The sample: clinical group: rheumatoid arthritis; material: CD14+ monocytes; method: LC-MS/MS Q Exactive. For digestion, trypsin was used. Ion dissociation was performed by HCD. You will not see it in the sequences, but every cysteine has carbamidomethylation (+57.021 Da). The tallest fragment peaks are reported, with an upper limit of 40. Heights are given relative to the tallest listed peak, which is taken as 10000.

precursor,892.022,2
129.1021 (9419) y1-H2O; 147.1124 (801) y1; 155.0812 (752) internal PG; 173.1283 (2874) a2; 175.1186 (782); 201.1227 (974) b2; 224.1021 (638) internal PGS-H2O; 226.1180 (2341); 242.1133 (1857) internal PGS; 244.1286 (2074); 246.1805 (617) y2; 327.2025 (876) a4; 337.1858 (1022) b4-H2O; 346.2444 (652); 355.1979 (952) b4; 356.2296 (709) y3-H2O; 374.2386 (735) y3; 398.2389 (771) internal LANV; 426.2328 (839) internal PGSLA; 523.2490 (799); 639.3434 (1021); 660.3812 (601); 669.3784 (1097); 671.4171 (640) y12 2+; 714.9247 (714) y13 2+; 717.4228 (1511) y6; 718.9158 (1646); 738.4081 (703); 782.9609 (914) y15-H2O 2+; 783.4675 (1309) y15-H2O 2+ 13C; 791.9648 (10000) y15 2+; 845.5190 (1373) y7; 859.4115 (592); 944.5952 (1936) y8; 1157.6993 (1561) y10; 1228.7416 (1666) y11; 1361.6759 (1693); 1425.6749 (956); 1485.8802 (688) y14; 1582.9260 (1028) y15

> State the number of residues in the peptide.
17 residues long.

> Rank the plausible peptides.
* SLPGSLANVVKSQKQVK	0.99

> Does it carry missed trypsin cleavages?
Total missed: 2 (after K11 and K14).